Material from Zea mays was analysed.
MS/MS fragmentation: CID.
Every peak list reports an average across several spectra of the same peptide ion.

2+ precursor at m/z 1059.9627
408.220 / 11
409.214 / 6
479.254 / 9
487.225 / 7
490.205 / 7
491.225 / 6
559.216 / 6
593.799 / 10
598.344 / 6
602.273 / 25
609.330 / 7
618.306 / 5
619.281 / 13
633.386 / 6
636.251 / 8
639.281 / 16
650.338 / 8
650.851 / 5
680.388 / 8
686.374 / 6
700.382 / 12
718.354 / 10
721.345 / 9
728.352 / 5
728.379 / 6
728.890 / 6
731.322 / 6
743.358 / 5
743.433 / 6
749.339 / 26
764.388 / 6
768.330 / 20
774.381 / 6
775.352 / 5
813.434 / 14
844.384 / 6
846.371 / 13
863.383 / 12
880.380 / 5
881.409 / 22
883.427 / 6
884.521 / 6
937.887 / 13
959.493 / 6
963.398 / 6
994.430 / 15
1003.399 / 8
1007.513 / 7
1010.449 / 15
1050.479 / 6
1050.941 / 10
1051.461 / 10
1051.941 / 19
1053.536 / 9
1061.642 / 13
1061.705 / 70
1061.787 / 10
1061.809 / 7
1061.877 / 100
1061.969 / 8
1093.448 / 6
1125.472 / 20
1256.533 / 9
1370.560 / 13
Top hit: IMEDLFNMDELEC[+57.0215]AFGGK (prob. 99%)
Chemical formula: C91H139N21O31S3 | Theoretical neutral mass: 2117.9108 Da | Explained intensity: 35% | Cleavages seen: 12 of 17 | Order taken from the database: E3-L5, F15-K18
Annotation:
* 408.22 = y4
* 479.25 = y5
* 602.27 = b5
* 639.28 = y6
* 721.35 = a6
* 731.32 = b6-H2O
* 749.34 = b6
* 768.33 = y7
* 846.37 = b7-NH3
* 863.38 = b7
* 881.41 = y8
* 937.89 = y16^2
* 994.43 = b8
* 1003.40 = y17^2
* 1010.45 = y9
* 1050.94 = p-H2O^2
* 1125.47 = y10
* 1256.53 = y11
* 1370.56 = y12